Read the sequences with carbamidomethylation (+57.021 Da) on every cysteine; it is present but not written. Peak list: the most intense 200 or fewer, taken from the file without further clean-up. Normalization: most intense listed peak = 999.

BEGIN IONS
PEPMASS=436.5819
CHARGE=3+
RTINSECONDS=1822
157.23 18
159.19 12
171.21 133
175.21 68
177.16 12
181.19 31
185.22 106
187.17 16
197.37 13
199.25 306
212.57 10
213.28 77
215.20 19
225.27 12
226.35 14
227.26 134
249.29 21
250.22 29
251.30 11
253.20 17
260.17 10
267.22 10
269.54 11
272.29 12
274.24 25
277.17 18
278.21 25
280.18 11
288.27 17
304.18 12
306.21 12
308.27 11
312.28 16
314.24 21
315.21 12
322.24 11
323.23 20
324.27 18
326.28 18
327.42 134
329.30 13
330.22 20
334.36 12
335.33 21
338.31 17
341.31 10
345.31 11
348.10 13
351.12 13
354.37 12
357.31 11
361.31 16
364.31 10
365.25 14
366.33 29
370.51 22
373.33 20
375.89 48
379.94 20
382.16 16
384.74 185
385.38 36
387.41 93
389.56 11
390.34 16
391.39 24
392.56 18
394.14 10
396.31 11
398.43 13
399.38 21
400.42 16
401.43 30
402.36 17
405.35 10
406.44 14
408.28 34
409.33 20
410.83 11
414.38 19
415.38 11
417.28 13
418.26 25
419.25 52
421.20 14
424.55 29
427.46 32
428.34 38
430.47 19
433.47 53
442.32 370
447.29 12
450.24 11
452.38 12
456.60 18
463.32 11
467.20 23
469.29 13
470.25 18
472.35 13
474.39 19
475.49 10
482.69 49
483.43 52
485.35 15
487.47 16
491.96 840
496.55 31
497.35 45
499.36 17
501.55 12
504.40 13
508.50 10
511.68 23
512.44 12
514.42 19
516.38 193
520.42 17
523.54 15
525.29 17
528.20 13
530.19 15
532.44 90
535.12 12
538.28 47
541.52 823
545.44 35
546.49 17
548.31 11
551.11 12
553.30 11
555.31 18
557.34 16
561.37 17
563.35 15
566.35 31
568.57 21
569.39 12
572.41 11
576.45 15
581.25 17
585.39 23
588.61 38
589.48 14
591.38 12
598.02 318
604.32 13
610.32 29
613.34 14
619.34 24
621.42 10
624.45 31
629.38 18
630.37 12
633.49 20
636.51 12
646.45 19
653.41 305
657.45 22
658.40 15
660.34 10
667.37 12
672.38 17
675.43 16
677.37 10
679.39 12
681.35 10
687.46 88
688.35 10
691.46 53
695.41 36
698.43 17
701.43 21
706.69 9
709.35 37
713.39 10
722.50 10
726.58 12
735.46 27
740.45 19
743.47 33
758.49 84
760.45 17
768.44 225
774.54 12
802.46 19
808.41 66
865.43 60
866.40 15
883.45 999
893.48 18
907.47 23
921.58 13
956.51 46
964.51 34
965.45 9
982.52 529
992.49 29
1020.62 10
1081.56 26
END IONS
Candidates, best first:
- ILVVDDHELVR: confident, 99%
PTMs: none
Formula: C58H98N16O18
Calculated mass: 1306.7245 Da
Mass error: -0.5 ppm
Explained intensity: 59%
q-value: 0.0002
Observed mass: 1306.724 Da
Stretches of unproven order: none
Peak identities: 883.45: y7, 491.96: y8^2, 541.52: y9^2, 982.52: y8, 442.32: y7^2, 598.02: y10^2, 199.25: a2, 653.41: y5, 768.44: y6, 516.38: y4, 384.74: y6^2, 327.42: y5^2, 227.26: b2, 387.41: y3, 532.44: y9-H2O^2, 175.21: y1, 1081.56: y9, 274.24: y2

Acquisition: Sample details: run type: fraction series; organism: Candidatus Nanohaloarchaeum antarcticus with Halorubrum lacusprofundi (enrichment co-culture); material: cells (whole cell protein extract); extract: SDS-PAGE gel slice, in-gel trypsin digest; fraction: gel slice below 52 kDa. The proteins had been digested by trypsin. What were the spectra measured on? Orbitrap Fusion Lumos. Fragment m/z values are accurate only to about 0.5.